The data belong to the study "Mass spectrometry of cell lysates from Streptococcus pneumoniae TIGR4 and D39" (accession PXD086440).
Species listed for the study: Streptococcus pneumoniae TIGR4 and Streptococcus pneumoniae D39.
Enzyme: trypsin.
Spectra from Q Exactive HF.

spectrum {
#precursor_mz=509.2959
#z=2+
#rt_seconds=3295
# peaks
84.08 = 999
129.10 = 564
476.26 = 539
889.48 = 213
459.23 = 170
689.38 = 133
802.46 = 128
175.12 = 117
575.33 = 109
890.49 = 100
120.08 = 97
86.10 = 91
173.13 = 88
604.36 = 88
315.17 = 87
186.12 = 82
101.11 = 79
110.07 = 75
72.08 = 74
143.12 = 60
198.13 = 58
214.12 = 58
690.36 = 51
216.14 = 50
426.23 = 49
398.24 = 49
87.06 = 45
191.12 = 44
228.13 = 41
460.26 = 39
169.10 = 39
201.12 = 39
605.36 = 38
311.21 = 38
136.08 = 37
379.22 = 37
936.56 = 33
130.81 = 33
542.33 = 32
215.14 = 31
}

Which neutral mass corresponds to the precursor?
By the relation M = (m/z − 1.00728) × 2, M is 1016.577 Da.

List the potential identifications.
KSLNVPGFR, very high, 99%

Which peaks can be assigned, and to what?
175.12	y1
476.26	y4
575.33	y5
689.38	y6
802.46	y7
889.48	y8
216.14	b2
542.33	b5
459.23	y4-17
198.13	b2-18
311.21	b3-18
426.23	b4-17
101.11	a1
173.13	int. SL-28
186.12	int. NV-28
201.12	int. SL
214.12	int. NV
315.17	int. SLN
72.08	imm(V)
84.08	imm(K-17)
86.10	imm(L/I)
87.06	imm(N)
120.08	imm(F)

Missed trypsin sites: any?
1 missed: after K1.

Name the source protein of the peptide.
Trigger factor (tig, Q04M73, Streptococcus pneumoniae), residues 37 to 45.

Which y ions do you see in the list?
y1, y4, y5, y6, y7 and y8.